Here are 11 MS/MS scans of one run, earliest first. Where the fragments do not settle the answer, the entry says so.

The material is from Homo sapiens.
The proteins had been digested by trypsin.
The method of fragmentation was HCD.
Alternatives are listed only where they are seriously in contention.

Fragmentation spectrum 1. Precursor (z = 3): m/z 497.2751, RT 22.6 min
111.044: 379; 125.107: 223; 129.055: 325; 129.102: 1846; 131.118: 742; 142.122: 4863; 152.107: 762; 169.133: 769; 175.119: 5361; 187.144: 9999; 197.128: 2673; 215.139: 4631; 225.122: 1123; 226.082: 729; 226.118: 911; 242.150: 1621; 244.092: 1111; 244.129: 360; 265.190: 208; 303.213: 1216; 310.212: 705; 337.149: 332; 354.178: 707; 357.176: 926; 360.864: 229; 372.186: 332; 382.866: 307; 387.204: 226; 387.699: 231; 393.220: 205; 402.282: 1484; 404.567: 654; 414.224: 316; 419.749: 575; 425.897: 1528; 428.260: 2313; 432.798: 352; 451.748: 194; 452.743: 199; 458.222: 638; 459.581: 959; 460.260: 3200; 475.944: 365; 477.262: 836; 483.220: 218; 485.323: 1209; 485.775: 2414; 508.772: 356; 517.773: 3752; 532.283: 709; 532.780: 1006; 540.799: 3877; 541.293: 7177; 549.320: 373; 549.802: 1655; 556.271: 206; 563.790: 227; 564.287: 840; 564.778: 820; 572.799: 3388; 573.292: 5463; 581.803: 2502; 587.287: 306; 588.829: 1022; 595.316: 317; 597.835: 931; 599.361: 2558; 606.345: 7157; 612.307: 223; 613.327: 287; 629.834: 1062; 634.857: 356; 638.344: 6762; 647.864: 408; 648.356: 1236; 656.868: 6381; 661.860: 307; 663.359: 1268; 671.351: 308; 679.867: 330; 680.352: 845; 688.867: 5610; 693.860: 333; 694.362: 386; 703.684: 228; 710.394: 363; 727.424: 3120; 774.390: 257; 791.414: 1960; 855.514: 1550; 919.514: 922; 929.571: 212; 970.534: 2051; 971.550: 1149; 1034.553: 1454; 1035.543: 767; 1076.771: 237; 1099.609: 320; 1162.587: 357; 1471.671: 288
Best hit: ITLQDKQNM[Oxidation]VKR
Reliability: very strong, 99%
Not ruled out: n/a
Protein match: Sorting nexin-9 (SNX9, Q9Y5X1); Species: Homo sapiens; Residues the ladder does not order: none
Labelled peaks: 175.119 y1; 303.213 y2; 402.282 y3; 549.320 y4; 663.359 y5; 791.414 y6; 919.514 y7; 460.260 y7^2+; 517.773 y8^2+; 1162.587 y9; 581.803 y9^2+; 638.344 y10^2+; 425.897 y10^3+; 688.867 y11^2+; 459.581 y11^3+; 215.139 b2; 485.323 y4-CH4SO; 599.361 y5-CH4SO; 727.424 y6-CH4SO; 774.390 y6-NH3; 387.699 y6-NH3^2+; 855.514 y7-CH4SO; 428.260 y7-CH4SO^2+; 451.748 y7-NH3^2+; 485.775 y8-CH4SO^2+; 508.772 y8-H2O^2+; 549.802 y9-CH4SO^2+; 572.799 y9-H2O^2+; 573.292 y9-NH3^2+; 606.345 y10-CH4SO^2+; 629.834 y10-NH3^2+; 656.868 y11-CH4SO^2+; 679.867 y11-H2O^2+; 680.352 y11-NH3^2+; 197.128 b2-H2O; 310.212 b3-H2O; 187.144 a2; 475.944 precursor-CH4SO^3+; 242.150 internal LQ; 244.092 internal QD; 244.129 internal DK; 357.176 internal LQD; 372.186 internal QDK; 458.222 internal TLQD

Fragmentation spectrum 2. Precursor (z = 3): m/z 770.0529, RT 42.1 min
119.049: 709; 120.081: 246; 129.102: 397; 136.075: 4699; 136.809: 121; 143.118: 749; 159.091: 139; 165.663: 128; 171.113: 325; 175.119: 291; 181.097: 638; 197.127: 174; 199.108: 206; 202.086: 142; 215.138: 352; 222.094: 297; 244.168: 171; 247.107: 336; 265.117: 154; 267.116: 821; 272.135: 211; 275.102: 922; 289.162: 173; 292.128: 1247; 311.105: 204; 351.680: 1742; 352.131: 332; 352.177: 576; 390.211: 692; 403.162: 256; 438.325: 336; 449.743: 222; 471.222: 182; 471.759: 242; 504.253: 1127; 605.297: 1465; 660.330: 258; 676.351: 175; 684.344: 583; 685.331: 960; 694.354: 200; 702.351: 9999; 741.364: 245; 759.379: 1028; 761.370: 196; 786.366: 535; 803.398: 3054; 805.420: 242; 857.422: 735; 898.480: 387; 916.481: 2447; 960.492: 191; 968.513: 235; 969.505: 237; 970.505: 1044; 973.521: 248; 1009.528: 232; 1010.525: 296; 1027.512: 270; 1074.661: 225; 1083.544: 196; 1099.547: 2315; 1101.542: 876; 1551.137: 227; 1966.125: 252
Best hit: M[Oxidation]YGLKSYIEYQLTPTNTNR
Reliability: strong, 90%
Not ruled out: n/a
Protein match: Sorting nexin-9 (SNX9, Q9Y5X1); Species: Homo sapiens; Residues the ladder does not order: M1-Y2, G3-E9, Y10-Q11
Labelled peaks: 175.119 y1; 289.162 y2; 390.211 y3; 504.253 y4; 605.297 y5; 702.351 y6; 351.680 y6^2+; 803.398 y7; 916.481 y8; 311.105 b2; 1101.542 b9; 272.135 y2-NH3; 684.344 y6-H2O; 685.331 y6-NH3; 786.366 y7-NH3; 898.480 y8-H2O; 449.743 y8-H2O^2+; 1027.512 y9-NH3; 247.107 b2-CH4SO; 143.118 internal GL-CO; 171.113 internal GL; 181.097 internal TP-H2O; 197.127 internal LT-H2O; 199.108 internal TP; 215.138 internal LT; 292.128 internal YQ; 136.075 immonium Y

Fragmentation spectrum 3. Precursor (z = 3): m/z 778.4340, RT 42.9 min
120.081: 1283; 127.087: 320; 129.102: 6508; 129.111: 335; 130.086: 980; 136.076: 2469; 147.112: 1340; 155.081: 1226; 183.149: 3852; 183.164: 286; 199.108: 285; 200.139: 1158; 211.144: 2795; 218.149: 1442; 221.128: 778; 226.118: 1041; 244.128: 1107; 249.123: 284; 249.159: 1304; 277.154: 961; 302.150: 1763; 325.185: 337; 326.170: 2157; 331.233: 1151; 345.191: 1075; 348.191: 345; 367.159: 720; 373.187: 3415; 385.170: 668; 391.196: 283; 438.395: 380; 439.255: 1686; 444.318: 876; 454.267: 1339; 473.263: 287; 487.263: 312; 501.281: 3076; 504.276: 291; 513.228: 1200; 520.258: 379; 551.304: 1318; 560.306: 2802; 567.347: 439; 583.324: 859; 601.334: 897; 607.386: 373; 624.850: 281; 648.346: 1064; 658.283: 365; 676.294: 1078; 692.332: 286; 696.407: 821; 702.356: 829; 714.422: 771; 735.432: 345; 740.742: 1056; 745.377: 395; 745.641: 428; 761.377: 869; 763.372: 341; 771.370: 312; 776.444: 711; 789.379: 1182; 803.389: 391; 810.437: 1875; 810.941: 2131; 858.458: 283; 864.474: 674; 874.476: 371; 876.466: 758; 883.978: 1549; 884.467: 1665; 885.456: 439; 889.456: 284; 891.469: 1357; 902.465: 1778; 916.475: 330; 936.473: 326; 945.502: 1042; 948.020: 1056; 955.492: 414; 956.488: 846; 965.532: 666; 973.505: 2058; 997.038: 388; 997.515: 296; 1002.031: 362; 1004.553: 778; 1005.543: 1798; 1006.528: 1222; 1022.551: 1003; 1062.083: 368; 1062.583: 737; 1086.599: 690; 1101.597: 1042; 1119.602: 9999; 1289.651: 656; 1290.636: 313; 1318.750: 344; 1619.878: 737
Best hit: IPLN[Deamidated]KFPGFAKPGTEQYLLAK
Reliability: very strong, 99%
Not ruled out: n/a
Protein match: Sorting nexin-9 (SNX9, Q9Y5X1); Species: Homo sapiens; Residues the ladder does not order: P7-F9
Labelled peaks: 147.112 y1; 218.149 y2; 331.233 y3; 444.318 y4; 607.386 y5; 735.432 y6; 864.474 y7; 965.532 y8; 1022.551 y9; 1119.602 y10; 560.306 y10^2+; 1318.750 y12; 1619.878 y15; 810.437 y15^2+; 883.978 y16^2+; 948.020 y17^2+; 1005.543 y18^2+; 1062.083 y19^2+; 740.742 y20^3+; 211.144 b2; 439.255 b4; 567.347 b5; 714.422 b6; 1086.599 b10; 945.502 b17^2+; 1002.031 b18^2+; 129.102 y1-H2O; 130.086 y1-NH3; 200.139 y2-H2O; 1004.553 y9-H2O; 1101.597 y10-H2O; 551.304 y10-H2O^2+; 997.038 y18-NH3^2+; 696.407 b6-H2O; 183.149 a2; 127.087 internal PG-CO; 155.081 internal PG; 244.128 internal N[Deamidated]K; 249.159 internal YL-CO; 277.154 internal YL; 302.150 internal FPG; 326.170 internal PLN[Deamidated]; 373.187 internal PGFA; 385.170 internal PGTE; 391.196 internal N[Deamidated]KF; 454.267 internal PLN[Deamidated]K; 501.281 internal PGFAK; 513.228 internal PGTEQ; 601.334 internal PLN[Deamidated]KF; 676.294 internal PGTEQY; 120.081 immonium F; 136.076 immonium Y; 810.941 y15^2+ 13C; 1062.583 y19^2+ 13C

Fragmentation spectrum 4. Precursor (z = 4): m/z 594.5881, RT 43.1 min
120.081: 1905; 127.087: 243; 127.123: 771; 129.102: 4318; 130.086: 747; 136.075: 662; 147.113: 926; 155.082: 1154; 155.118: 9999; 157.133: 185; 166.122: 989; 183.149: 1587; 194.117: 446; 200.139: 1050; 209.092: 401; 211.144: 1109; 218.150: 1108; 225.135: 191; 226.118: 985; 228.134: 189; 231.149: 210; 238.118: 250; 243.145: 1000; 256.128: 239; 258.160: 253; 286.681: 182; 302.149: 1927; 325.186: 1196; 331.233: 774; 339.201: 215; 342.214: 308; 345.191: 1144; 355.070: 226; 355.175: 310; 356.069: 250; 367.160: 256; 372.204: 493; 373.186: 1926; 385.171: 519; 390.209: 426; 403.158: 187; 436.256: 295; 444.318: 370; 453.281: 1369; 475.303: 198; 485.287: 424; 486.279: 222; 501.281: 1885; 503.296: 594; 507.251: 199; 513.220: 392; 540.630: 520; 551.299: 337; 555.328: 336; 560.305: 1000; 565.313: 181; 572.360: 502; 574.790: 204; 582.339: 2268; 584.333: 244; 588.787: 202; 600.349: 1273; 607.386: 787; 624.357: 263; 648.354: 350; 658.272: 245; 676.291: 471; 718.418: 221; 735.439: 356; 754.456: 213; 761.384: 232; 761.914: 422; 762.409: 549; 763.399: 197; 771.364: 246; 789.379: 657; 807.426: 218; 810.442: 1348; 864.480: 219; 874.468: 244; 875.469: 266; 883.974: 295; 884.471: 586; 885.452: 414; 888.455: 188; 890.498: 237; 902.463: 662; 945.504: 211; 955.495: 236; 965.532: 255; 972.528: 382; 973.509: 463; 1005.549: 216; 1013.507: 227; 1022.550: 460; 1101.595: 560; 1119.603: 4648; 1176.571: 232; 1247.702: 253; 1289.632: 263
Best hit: [Carbamyl]-IPLNKFPGFAKPGTEQYLLAK
Reliability: strong, 90%
Not ruled out: n/a
Protein match: Sorting nexin-9 (SNX9, Q9Y5X1); Species: Homo sapiens; Residues the ladder does not order: I1-K5, G8-A10
Labelled peaks: 147.113 y1; 218.150 y2; 331.233 y3; 166.122 y3^2+; 444.318 y4; 607.386 y5; 735.439 y6; 864.480 y7; 965.532 y8; 1022.550 y9; 1119.603 y10; 560.305 y10^2+; 1247.702 y11; 624.357 y11^2+; 761.914 y14^2+; 810.442 y15^2+; 540.630 y15^3+; 883.974 y16^2+; 130.086 y1-NH3; 200.139 y2-H2O; 718.418 y6-NH3; 1101.595 y10-H2O; 551.299 y10-H2O^2+; 875.469 y16-NH3^2+; 129.102 a1; 238.118 internal PGT-H2O; 256.128 internal PGT; 302.149 internal FPG; 325.186 internal PLN; 373.186 internal PGFA; 385.171 internal PGTE; 453.281 internal PLNK; 501.281 internal PGFAK; 503.296 internal LNKF; 600.349 internal PLNKF; 676.291 internal PGTEQY; 120.081 immonium F; 136.075 immonium Y; 762.409 y14^2+ 13C; 884.471 y16^2+ 13C

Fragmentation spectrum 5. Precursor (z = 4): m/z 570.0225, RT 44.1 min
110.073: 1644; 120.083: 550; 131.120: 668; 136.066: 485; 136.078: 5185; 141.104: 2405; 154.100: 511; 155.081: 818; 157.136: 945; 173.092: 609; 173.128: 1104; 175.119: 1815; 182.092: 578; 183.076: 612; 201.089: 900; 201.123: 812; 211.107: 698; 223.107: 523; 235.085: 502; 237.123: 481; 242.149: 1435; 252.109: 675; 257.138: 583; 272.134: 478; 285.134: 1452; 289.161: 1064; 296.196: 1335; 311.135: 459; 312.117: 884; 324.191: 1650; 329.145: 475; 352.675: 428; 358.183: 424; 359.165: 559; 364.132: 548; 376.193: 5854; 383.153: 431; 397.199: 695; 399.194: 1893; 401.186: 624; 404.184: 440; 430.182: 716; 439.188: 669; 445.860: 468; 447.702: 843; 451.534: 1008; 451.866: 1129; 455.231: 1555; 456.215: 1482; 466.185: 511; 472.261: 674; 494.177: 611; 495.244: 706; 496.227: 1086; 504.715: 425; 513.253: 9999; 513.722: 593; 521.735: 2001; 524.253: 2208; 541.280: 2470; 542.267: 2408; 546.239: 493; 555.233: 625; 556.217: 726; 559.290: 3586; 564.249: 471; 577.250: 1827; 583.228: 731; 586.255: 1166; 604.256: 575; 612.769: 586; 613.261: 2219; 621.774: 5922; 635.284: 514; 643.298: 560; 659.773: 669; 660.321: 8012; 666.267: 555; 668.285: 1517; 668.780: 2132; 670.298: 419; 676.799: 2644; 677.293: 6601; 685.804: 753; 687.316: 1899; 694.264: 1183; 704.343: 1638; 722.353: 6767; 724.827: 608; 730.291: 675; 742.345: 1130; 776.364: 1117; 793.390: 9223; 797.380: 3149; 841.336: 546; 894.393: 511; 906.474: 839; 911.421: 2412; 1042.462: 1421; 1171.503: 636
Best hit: [Acetyl]-VSIMSYALQAEMNHFHSNR
Reliability: strong, 90%
Not ruled out: n/a
Protein match: Sorting nexin-9 (SNX9, Q9Y5X1); Species: Homo sapiens; Residues the ladder does not order: V1-A7
Labelled peaks: 175.119 y1; 289.161 y2; 376.193 y3; 513.253 y4; 660.321 y5; 797.380 y6; 399.194 y6^2+; 911.421 y7; 456.215 y7^2+; 1042.462 y8; 521.735 y8^2+; 1171.503 y9; 586.255 y9^2+; 621.774 y10^2+; 685.804 y11^2+; 742.345 y12^2+; 272.134 y2-NH3; 358.183 y3-H2O; 359.165 y3-NH3; 495.244 y4-H2O; 496.227 y4-NH3; 643.298 y5-NH3; 894.393 y7-NH3; 447.702 y7-NH3^2+; 577.250 y9-H2O^2+; 612.769 y10-H2O^2+; 613.261 y10-NH3^2+; 676.799 y11-H2O^2+; 677.293 y11-NH3^2+; 211.107 b2-H2O; 324.191 b3-H2O; 455.231 b4-H2O; 542.267 b5-H2O; 776.364 b7-H2O; 201.123 a2; 242.149 internal LQ; 252.109 internal NH; 257.138 internal HF-CO; 285.134 internal HF; 311.135 internal QAE-H2O; 329.145 internal QAE; 110.073 immonium H; 120.083 immonium F; 136.078 immonium Y

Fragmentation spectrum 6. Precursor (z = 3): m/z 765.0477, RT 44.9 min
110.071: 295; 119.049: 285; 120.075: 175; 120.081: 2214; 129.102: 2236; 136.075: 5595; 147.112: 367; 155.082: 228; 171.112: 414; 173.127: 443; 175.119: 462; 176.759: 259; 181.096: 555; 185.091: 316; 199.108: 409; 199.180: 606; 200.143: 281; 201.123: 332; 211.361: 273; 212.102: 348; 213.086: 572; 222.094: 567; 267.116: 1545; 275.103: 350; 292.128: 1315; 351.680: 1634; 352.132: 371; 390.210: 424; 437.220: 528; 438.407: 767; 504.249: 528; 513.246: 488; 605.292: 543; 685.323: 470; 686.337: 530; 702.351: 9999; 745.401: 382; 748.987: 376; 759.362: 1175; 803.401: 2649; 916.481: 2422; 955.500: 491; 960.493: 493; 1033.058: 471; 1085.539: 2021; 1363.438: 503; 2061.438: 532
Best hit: MYGLKSYIEYQLTPTNTNR at M+1
Reliability: strong, 90%
Not ruled out: n/a
Protein match: Sorting nexin-9 (SNX9, Q9Y5X1); Species: Homo sapiens; Residues the ladder does not order: M1-G3, L4-E9, Y10-Q11, T17-N18
Labelled peaks: 175.119 y1; 390.210 y3; 504.249 y4; 605.292 y5; 702.351 y6; 351.680 y6^2+; 803.401 y7; 916.481 y8; 352.132 b3; 1085.539 b9; 685.323 y6-NH3; 267.116 a2; 171.112 internal GL; 181.096 internal TP-H2O; 199.108 internal TP; 292.128 internal YQ; 136.075 immonium Y

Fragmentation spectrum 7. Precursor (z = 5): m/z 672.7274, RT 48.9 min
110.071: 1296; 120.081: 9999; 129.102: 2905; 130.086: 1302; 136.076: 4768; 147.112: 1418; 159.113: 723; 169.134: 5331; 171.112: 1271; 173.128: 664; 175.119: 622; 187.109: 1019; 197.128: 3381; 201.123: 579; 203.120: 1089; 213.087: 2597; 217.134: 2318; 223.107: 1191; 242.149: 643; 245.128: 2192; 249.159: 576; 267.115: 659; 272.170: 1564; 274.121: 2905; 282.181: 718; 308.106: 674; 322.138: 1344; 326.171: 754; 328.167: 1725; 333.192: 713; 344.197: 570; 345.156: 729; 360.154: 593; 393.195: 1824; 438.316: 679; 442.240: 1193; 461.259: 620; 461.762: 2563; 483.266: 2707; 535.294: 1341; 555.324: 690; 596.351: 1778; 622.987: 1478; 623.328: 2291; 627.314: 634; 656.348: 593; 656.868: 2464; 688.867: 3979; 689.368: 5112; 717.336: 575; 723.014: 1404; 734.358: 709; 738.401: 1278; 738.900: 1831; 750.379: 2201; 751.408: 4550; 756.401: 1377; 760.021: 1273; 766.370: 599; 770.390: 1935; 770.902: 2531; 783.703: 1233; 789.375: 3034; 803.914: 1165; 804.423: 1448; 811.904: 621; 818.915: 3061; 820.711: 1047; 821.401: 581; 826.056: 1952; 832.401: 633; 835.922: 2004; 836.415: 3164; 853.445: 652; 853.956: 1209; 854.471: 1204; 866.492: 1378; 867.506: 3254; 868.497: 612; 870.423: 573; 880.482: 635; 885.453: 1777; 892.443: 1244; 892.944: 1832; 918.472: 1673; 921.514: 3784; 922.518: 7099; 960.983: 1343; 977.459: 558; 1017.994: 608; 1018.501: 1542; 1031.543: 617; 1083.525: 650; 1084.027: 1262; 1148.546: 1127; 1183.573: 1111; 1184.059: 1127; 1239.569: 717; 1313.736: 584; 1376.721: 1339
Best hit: VSIMSYALQAEMNHFHSNRIYDYNSVIR at M+1
Reliability: strong, 90%
Not ruled out: n/a
Protein match: Sorting nexin-9 (SNX9, Q9Y5X1); Species: Homo sapiens; Residues the ladder does not order: V1-S2, I3-Q9, A10-E11, S17-D22, Y23-I27
Labelled peaks: 175.119 y1; 751.408 y6; 750.379 y12^2+; 818.915 y13^2+; 892.443 y14^2+; 960.983 y15^2+; 1017.994 y16^2+; 1083.525 y17^2+; 1183.573 y19^2+; 789.375 y19^3+; 187.109 b2; 282.181 b3-H2O; 734.358 b7-H2O; 159.113 a2; 322.138 internal SYA; 110.071 immonium H; 120.081 immonium F; 136.076 immonium Y; 892.944 y14^2+ 13C; 1018.501 y16^2+ 13C; 1084.027 y17^2+ 13C

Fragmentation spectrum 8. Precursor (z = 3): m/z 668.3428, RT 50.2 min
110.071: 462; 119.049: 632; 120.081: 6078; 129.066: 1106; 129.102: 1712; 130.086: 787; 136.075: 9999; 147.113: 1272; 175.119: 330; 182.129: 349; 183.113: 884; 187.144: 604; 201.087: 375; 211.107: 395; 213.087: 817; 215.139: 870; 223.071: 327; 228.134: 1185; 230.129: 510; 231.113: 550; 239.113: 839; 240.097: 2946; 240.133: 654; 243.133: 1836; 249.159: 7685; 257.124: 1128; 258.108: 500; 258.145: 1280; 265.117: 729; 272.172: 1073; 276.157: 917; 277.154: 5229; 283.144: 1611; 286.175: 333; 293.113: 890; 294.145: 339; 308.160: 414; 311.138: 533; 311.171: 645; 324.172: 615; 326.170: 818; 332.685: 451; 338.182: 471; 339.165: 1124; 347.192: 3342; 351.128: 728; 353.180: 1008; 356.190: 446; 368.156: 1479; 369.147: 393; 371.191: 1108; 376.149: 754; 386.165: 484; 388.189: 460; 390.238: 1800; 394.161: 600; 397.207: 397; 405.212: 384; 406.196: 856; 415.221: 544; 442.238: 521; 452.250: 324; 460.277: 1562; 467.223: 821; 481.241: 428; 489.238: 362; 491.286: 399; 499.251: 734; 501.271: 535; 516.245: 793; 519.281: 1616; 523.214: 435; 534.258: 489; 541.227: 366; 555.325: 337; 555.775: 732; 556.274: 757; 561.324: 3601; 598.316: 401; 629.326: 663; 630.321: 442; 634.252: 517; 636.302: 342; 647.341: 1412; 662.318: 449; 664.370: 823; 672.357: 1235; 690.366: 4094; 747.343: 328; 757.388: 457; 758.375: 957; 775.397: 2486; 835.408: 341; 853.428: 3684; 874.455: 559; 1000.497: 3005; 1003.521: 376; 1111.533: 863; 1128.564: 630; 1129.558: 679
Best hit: LYLEQQVQFYETIAEK at M+1
Reliability: strong, 90%
Not ruled out: n/a
Protein match: Sorting nexin-9 (SNX9, Q9Y5X1); Species: Homo sapiens; Residues the ladder does not order: L1-Y2
Labelled peaks: 147.113 y1; 276.157 y2; 347.192 y3; 460.277 y4; 561.324 y5; 690.366 y6; 853.428 y7; 1000.497 y8; 1128.564 y9; 277.154 b2; 390.238 b3; 519.281 b4; 647.341 b5; 775.397 b6; 129.102 y1-H2O; 130.086 y1-NH3; 258.145 y2-H2O; 672.357 y6-H2O; 1111.533 y9-NH3; 555.775 y9-H2O^2+; 556.274 y9-NH3^2+; 501.271 b4-H2O; 629.326 b5-H2O; 757.388 b6-H2O; 758.375 b6-NH3; 249.159 a2; 491.286 a4; 187.144 internal TI-CO; 201.087 internal AE; 215.139 internal TI; 228.134 internal QV; 240.097 internal EQ-H2O; 243.133 internal LE; 257.124 internal QQ; 258.108 internal EQ; 265.117 internal YE-CO; 283.144 internal FY-CO; 286.175 internal TIA; 293.113 internal YE; 311.138 internal FY; 353.180 internal LEQ-H2O; 356.190 internal QQV; 368.156 internal EQQ-H2O; 371.191 internal LEQ; 376.149 internal YET-H2O; 386.165 internal EQQ; 388.189 internal YLE-H2O; 394.161 internal YET; 406.196 internal YLE; 415.221 internal ETIA; 499.251 internal LEQQ; 534.258 internal YLEQ; 541.227 internal FYET; 120.081 immonium F; 136.075 immonium Y; 1129.558 y9 13C

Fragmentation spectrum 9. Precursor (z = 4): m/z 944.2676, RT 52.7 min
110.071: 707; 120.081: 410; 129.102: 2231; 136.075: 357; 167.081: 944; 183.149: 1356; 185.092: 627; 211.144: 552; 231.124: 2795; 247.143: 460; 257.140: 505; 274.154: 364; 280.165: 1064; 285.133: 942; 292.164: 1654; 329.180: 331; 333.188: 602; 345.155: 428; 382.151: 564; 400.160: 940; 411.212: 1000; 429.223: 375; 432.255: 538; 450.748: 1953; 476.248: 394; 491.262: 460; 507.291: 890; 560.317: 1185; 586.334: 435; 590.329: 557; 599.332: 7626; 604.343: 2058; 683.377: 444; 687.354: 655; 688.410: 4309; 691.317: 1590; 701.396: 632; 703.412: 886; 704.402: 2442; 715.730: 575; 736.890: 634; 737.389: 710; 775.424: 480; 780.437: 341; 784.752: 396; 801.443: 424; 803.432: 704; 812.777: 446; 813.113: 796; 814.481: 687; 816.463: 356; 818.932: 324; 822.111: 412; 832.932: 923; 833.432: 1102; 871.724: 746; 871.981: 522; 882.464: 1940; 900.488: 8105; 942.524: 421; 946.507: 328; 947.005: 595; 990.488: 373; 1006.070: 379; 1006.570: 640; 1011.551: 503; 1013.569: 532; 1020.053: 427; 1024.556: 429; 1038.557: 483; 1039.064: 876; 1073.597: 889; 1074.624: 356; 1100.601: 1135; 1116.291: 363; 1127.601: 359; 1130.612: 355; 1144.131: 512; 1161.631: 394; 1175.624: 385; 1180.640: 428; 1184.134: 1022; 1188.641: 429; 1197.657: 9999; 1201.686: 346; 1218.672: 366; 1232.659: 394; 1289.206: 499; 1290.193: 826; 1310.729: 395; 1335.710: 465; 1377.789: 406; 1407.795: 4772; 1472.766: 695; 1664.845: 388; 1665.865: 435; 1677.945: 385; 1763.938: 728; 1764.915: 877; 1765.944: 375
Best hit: YKHFDWLYERLLVKFGSAIPIPSLPDKQVTGR
Reliability: very strong, 98%
Not ruled out: n/a
Protein match: Sorting nexin-9 (SNX9, Q9Y5X1); Species: Homo sapiens; Residues the ladder does not order: Y1-K2, F4-D5, W6-L7, Y8-L12, G16-A18, T30-R32
Labelled peaks: 333.188 y3; 432.255 y4; 560.317 y5; 688.410 y6; 803.432 y7; 900.488 y8; 450.748 y8^2+; 1013.569 y9; 507.291 y9^2+; 1100.601 y10; 1197.657 y11; 599.332 y11^2+; 1310.729 y12; 1407.795 y13; 704.402 y13^2+; 1006.070 y19^2+; 1161.631 y30^3+; 292.164 b2; 429.223 b3; 691.317 b5; 990.488 b7; 1664.845 b12; 832.932 b12^2+; 1763.938 b13; 882.464 b13^2+; 946.507 b14^2+; 1020.053 b15^2+; 1127.601 b18^2+; 1184.134 b19^2+; 1232.659 b20^2+; 822.111 b20^3+; 1289.206 b21^2+; 1180.640 y11-NH3; 590.329 y11-H2O^2+; 274.154 b2-H2O; 411.212 b3-H2O; 1175.624 b19-NH3^2+; 167.081 internal PS-H2O; 183.149 internal IP-CO; 185.092 internal PS; 211.144 internal IP; 257.140 internal HF-CO; 285.133 internal HF; 329.180 internal QVT; 400.160 internal HFD; 110.071 immonium H; 120.081 immonium F; 136.075 immonium Y; 833.432 b12^2+ 13C; 947.005 b14^2+ 13C; 1006.570 y19^2+ 13C

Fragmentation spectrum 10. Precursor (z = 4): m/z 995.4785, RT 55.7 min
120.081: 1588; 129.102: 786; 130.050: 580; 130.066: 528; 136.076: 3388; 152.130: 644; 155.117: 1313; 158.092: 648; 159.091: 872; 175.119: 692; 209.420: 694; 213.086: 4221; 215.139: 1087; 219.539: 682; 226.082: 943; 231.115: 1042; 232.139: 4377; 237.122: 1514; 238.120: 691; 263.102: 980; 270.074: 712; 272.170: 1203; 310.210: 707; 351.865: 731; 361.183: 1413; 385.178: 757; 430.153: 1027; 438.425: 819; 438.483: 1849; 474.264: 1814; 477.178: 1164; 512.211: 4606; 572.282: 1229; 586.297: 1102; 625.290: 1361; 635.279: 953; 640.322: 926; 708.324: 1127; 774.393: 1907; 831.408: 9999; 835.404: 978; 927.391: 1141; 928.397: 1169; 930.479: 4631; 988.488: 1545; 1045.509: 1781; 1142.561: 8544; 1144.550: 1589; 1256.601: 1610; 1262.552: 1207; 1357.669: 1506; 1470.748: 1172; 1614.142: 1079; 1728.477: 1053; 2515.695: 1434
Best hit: VMYDFAAEPGNNELTVNEGEIITITNPDVGGGWLEGR at M+1
Reliability: strong, 85%
Not ruled out: n/a
Protein match: Sorting nexin-9 (SNX9, Q9Y5X1); Species: Homo sapiens; Residues the ladder does not order: V1-M2, Y3-E8, P9-T23, G31-W33
Labelled peaks: 175.119 y1; 232.139 y2; 361.183 y3; 474.264 y4; 774.393 y7; 831.408 y8; 930.479 y9; 1045.509 y10; 1142.561 y11; 1256.601 y12; 1357.669 y13; 1470.748 y14; 231.115 b2; 927.391 b8; 158.092 y1-NH3; 213.086 internal PD; 215.139 internal LT; 263.102 internal DF; 430.153 internal NEGE; 512.211 internal PGNNE; 625.290 internal PGNNEL; 120.081 immonium F; 136.076 immonium Y; 159.091 immonium W; 928.397 b8 13C

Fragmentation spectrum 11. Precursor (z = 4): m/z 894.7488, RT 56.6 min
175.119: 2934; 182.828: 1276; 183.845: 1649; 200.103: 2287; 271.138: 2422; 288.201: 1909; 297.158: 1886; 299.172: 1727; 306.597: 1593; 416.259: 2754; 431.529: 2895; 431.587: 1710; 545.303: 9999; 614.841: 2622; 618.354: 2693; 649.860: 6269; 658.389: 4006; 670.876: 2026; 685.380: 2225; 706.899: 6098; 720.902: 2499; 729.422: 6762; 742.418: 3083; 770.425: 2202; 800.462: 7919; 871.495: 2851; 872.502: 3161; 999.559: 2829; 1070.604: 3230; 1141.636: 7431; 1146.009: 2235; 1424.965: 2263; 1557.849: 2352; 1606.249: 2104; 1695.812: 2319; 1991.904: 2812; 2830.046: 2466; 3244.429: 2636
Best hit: LPVSLAGHPVVAAQAAAVQAAAAQAAVAAQAAALEQLR at M+1
Reliability: weak, 60%
Not ruled out: LPVSLAGHPVVAAQ[Deamidated]AAAVQAAAAQAAVAAQAAALEQLR - very weak, 25%
The 1 Da shift has two readings: isotope or deamidation.
Protein match: AT-rich interactive domain-containing protein 3A (ARID3A, Q99856); Species: Homo sapiens
Labelled peaks under the best match: 175.119 y1; 288.201 y2; 416.259 y3; 545.303 y4; 658.389 y5; 729.422 y6; 800.462 y7; 871.495 y8; 999.559 y9; 1070.604 y10; 1141.636 y11; 872.502 b9; 670.876 b14^2+; 200.103 internal AQ; 271.138 internal AAQ; 299.172 internal AVQ